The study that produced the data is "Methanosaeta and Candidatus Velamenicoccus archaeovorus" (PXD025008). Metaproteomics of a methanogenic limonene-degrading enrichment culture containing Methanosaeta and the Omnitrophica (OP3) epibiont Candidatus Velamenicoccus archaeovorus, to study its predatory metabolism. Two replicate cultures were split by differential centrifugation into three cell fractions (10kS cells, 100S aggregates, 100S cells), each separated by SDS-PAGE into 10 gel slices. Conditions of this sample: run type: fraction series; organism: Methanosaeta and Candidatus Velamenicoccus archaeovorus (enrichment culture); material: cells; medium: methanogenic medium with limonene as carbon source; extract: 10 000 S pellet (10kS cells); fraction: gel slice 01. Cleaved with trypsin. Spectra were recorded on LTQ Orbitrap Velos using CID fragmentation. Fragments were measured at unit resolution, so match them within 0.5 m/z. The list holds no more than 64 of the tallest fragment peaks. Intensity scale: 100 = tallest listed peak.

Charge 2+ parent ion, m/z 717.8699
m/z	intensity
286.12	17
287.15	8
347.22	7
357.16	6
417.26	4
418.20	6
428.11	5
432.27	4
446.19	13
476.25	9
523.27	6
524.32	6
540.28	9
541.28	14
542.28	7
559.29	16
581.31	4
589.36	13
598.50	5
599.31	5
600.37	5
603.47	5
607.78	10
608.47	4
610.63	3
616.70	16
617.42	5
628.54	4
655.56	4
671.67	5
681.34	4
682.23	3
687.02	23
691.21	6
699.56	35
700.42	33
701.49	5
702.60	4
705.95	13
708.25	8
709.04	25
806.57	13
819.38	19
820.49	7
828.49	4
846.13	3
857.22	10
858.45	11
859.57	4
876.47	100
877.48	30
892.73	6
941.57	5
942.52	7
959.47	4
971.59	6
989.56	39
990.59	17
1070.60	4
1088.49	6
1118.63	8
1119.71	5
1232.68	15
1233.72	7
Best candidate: TTNELGTELESLK 99%
PTMs: none; Monoisotopic mass: 1433.7250 Da; Precursor error: +0.2 ppm; Matched intensity: 60%; Observed mass: 1433.725 Da; Stretches of unproven order: T7-E8, S11-K13
Annotation: y3 (347.22) | y4 (476.25) | y5 (589.36) | y7 (819.38) | y8 (876.47) | y9 (989.56) | y10 (1118.63) | y11 (1232.68) | y11 2+ (616.70) | b4 (446.19) | b5 (559.29) | b9 (959.47) | b10 (1088.49) | y8-H2O (858.45) | y9-H2O (971.59) | y11-H2O 2+ (607.78) | b4-H2O (428.11) | b5-H2O (541.28) | b8-H2O (828.49) | b9-H2O (941.57) | b9-NH3 (942.52) | b10-H2O (1070.60) | a4 (418.20) | parent-H2O 2+ (709.04) | y7 M+1 (820.49) | y8-H2O M+1 (859.57) | y8 M+1 (877.48) | y9 M+1 (990.59) | y10 M+1 (1119.71) | y11 M+1 (1233.72)